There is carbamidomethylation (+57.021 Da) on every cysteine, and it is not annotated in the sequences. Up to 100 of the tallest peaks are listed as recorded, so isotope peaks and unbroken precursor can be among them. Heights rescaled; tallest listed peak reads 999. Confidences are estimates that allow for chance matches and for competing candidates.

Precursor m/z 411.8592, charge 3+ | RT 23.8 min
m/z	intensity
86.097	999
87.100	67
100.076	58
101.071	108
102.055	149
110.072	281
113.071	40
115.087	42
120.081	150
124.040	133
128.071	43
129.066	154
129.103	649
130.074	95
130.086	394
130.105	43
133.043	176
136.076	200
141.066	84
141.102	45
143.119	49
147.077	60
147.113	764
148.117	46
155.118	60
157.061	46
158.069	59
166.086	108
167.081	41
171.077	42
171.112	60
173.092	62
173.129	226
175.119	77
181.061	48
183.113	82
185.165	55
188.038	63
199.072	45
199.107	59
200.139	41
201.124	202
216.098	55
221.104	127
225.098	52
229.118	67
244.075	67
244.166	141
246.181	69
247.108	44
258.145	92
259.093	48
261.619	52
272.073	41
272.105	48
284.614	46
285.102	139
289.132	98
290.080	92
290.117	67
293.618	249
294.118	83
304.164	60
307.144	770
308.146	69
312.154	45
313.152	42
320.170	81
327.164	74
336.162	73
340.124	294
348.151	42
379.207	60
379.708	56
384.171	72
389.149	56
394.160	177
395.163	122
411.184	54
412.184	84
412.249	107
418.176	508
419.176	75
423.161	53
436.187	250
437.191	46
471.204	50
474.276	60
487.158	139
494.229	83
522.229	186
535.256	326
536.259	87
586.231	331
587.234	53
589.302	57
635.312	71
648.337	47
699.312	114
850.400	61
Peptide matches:
1. VM(ox)HSDIVECK	0.99
Theoretical neutral mass: 1232.5529 Da; Explained intensity: 67%; Bonds covered: 8 of 9; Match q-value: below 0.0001; Precursor neutral mass: 1232.556 Da
Annotated peaks:
* 86.097 = immonium L/I
* 307.144 = y2
* 147.113 = y1
* 129.103 = y1-H2O
* 418.176 = y3-H2O
* 130.086 = y1-NH3
* 586.231 = b5
* 535.256 = y4
* 340.124 = int(HSD)
* 110.072 = immonium H
* 436.187 = y3
* 293.618 = b5²⁺
* 201.124 = int(DI-CO)
* 522.229 = b5-CH4SO
* 133.043 = immonium C(cam)
* 102.055 = immonium E
* 285.102 = int(M(ox)H)
* 487.158 = int(M(ox)HSD)
* 699.312 = b6
* 289.132 = y2-H2O
* 290.080 = int(EC)
* 536.259 = y4 13C
* 494.229 = y8²⁺
* 294.118 = b5²⁺ 13C
* 183.113 = b2-CH4SO
* 320.170 = b3-CH4SO
* 419.176 = y3-H2O 13C
* 384.171 = b3
* 635.312 = b6-CH4SO
* 308.146 = y2 13C
* 290.117 = y2-NH3
* 229.118 = int(DI)
* 87.100 = immonium L/I 13C
* 850.400 = y7
* 389.149 = int(VEC)
* 587.234 = b5 13C
* 225.098 = int(HS)
* 471.204 = b4
* 648.337 = y5
* 437.191 = y3 13C
* 284.614 = b5-H2O²⁺
* 148.117 = y1 13C
* 247.108 = b2
* 130.105 = y1-H2O 13C
* 272.073 = int(EC-H2O)

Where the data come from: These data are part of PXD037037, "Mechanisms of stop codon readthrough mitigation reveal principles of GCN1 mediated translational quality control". The study's record names Caenorhabditis elegans and Homo sapiens. The digestion used trypsin. Spectra were recorded on Q Exactive HF using HCD fragmentation.